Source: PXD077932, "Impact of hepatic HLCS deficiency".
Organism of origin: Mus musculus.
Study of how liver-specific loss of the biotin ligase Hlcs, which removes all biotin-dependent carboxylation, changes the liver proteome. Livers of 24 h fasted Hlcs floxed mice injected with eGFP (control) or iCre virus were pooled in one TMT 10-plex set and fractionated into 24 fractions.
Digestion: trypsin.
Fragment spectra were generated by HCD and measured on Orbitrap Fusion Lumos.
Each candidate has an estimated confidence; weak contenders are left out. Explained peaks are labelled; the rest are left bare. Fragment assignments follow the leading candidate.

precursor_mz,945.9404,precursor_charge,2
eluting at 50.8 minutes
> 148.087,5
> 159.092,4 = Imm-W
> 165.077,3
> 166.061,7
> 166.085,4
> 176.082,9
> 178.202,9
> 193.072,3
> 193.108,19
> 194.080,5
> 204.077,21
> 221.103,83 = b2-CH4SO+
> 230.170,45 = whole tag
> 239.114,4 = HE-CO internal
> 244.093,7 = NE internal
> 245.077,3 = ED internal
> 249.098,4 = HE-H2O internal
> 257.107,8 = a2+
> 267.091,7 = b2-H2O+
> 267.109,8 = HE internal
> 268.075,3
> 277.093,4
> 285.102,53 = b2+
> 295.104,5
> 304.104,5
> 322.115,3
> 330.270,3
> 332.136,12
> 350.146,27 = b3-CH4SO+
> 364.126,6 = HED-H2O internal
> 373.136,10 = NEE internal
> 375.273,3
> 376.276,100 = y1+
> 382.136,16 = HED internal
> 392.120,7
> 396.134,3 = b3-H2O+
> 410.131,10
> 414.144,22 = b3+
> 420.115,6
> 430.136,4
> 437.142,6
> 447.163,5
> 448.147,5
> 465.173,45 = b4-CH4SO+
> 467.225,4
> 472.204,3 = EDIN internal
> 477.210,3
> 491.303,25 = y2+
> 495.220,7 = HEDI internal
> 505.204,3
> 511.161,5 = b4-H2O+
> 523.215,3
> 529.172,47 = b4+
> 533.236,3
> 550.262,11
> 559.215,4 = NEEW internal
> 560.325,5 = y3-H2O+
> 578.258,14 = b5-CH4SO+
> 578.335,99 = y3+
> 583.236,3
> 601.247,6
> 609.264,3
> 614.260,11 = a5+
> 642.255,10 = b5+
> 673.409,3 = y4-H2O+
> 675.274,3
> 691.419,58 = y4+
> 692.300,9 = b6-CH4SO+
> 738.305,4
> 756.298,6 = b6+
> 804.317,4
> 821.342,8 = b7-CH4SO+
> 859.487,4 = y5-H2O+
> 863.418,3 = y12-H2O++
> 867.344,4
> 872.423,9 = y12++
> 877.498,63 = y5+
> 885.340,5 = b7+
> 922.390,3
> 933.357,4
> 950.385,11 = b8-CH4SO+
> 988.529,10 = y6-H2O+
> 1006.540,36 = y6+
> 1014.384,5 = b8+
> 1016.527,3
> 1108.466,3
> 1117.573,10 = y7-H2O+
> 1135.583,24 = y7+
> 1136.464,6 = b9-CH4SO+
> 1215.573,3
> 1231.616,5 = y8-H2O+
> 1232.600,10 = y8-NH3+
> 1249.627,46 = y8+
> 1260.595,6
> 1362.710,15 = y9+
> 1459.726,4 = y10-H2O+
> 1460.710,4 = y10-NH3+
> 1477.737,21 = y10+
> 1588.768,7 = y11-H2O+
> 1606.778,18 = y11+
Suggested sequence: M[+15.9949]HEDINEEWISDK[+229.1629]
Chance of being right: 0.99
PTMs: oxidation on M1 and a TMT 6/10/11-plex tag on K13 | Formula: C78[13C]4H124N19[15N]O29S | Mass error: -0.3 ppm | Share of listed intensity explained: 82% | Protein's organism: Mus musculus | Order taken from the database: none